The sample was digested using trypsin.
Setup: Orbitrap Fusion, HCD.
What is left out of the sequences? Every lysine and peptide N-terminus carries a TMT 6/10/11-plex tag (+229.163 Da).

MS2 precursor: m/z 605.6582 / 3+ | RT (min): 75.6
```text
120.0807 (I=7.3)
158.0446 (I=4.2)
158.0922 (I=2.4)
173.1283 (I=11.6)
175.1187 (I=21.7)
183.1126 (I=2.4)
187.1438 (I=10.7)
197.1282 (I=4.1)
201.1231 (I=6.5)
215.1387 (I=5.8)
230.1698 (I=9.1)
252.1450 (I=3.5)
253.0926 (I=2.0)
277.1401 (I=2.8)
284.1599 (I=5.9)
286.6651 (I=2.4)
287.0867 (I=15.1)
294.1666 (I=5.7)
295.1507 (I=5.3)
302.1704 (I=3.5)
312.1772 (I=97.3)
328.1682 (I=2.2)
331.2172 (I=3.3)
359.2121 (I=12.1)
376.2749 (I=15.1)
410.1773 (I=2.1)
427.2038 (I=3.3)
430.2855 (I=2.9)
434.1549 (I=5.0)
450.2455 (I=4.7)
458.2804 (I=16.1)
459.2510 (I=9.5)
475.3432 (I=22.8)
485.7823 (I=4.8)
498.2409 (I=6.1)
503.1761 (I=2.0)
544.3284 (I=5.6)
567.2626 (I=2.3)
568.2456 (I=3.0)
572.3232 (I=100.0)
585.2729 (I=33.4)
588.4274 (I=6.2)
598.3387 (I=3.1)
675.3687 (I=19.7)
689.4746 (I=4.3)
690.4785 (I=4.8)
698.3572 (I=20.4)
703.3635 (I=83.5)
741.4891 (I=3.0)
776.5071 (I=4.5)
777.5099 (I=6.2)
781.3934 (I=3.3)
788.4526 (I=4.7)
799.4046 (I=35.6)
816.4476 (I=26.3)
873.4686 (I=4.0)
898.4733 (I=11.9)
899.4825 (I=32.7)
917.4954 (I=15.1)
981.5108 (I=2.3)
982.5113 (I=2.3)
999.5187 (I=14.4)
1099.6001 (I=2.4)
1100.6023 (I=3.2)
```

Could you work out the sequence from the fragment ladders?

Precursor m/z = 605.6582, charge = 3+, neutral mass = 1813.953 Da.

y ladder, read from the C-terminal end, beginning with water plus a proton (19.018):
y1 175.1187: +156.1009 = R
y2 312.1772: +137.0585 = H
y3 427.2038: +115.0266 = D
y4 498.2409: +71.0371 = A
y5 585.2729: +87.0320 = S
y6 698.3572: +113.0843 = L/I
y7 799.4046: +101.0474 = T
y8 898.4733: +99.0687 = V
y9 999.5187: +101.0454 = T
The last y ion falls 815.44 short of MH+, which corresponds to a gap that this step does not resolve

Start at 1.007 (a proton) and follow the b series from the N-terminus:
b1 359.2121: +358.2048 = E with the terminal +229.16
b2 458.2804: +99.0683 = V
b3 572.3232: +114.0428 = N
b4 703.3635: +131.0403 = M
b5 816.4476: +113.0841 = L/I
b6 917.4954: +101.0478 = T

So the match is EVNMLTVTLSADHR, and its mass works out to 1813.956 Da. The steps do not tell L from I, so the letters chosen there are not shown by the ladders.

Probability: 99%
Matched peaks:
mz,ion
175.1187,y1+
312.1772,y2+
427.2038,y3+
498.2409,y4+
585.2729,y5+
698.3572,y6+
799.4046,y7+
898.4733,y8+
999.5187,y9+
359.2121,b1+
458.2804,b2+
572.3232,b3+
703.3635,b4+
816.4476,b5+
917.4954,b6+
158.0922,y1-NH3+
294.1666,y2-H2O+
295.1507,y2-NH3+
410.1773,y3-NH3+
567.2626,y5-H2O+
568.2456,y5-NH3+
781.3934,y7-H2O+
981.5108,y9-H2O+
899.4825,b6-H2O+
1099.6001,b8-H2O+
331.2172,a1+
430.2855,a2+
544.3284,a3+
675.3687,a4+
788.4526,a5+
173.1283,int TV-CO
183.1126,int TV-H2O
187.1438,int LT-CO
197.1282,int LT-H2O
201.1231,int TV
215.1387,int LT
253.0926,int DH
284.1599,int TVT-H2O
302.1704,int TVT
230.1698,whole tag
982.5113,y9-H2O+ iso1
1100.6023,b8-H2O+ iso1